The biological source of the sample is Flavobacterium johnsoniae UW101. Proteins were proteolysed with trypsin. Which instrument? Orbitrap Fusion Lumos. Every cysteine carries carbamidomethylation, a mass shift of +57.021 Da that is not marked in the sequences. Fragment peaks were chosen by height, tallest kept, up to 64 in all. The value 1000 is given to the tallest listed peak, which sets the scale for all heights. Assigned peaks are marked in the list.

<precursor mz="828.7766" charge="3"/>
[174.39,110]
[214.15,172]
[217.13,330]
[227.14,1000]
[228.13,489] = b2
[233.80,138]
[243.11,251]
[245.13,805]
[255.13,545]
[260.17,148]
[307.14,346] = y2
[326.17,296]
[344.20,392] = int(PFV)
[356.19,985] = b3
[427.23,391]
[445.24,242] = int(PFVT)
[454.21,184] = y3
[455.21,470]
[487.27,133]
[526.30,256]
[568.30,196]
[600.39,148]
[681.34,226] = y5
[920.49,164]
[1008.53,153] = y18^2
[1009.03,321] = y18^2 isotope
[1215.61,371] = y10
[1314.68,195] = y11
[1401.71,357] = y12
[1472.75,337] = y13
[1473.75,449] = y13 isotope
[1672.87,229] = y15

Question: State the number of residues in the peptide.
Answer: The peptide is 22 residues long.

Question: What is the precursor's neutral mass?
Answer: 2483.308 Da, the result of (m/z minus 1.00728) times 3.

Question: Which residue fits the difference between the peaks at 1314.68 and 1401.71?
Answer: The step is 87.03; serine (S) has residue mass 87.03 and matches it.

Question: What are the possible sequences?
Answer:
- INQIPFVTVASVTTGKFNIFCK (99%)